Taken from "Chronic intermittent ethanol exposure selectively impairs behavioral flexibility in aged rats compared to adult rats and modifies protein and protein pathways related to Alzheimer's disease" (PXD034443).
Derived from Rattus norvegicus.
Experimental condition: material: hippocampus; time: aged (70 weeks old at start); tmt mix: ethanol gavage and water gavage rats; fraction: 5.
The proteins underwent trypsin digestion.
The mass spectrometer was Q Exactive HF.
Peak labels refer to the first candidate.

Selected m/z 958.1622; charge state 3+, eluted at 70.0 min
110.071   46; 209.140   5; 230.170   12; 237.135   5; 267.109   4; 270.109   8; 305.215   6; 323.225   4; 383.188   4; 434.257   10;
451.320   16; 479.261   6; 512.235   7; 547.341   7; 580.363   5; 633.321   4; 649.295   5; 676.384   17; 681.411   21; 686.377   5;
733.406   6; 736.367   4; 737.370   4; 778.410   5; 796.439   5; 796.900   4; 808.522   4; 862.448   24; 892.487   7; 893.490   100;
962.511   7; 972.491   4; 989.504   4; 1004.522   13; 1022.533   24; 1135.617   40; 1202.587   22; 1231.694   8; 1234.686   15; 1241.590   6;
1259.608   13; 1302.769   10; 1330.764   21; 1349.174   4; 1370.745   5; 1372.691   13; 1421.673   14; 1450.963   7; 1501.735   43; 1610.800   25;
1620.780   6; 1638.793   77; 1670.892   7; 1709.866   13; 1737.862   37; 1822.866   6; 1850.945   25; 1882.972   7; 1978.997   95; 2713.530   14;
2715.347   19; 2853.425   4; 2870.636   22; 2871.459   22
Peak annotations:
- 451.320: y1
- 580.363: y2
- 681.411: y3
- 796.439: y4
- 893.490: y5
- 1022.533: y6
- 1135.617: y7
- 1234.686: y8
- 686.377: y9^2
- 1670.892: y12
- 1882.972: y14
- 434.257: b1
- 547.341: b2
- 676.384: b3
- 733.406: b4
- 862.448: b5
- 1202.587: b8
- 1259.608: b9
- 1372.691: b10
- 1501.735: b11
- 1638.793: b12
- 1737.862: b13
- 1850.945: b14
- 1004.522: y6-H2O
- 972.491: b6-H2O
- 1241.590: b9-H2O
- 1620.780: b12-H2O
- 1610.800: a12
- 1709.866: a13
- 209.140: internal-HV-CO
- 237.135: internal-HV
- 267.109: internal-EH
- 270.109: internal-PDG
- 479.261: internal-LEHV
- 512.235: internal-PDGLE
- 649.295: internal-PDGLEH
- 110.071: imm. H
- 305.215: whole tag
Potential peptides: {"[+304.2071]-ELEGEQPDGLEHVLEPDTEK[+304.2071]": 0.99}
Modified residues: a TMTpro tag on the N-terminus and a TMTpro tag on K20; Chemical formula: C112[13C]14H200N26[15N]4O45; Monoisotopic mass: 2871.4635 Da; Matched intensity: 69%; Bonds covered: 18 of 19; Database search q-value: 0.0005; Source protein: Pro-opiomelanocortin (Pomc, A6HAG4); Neutral mass: 2871.465 Da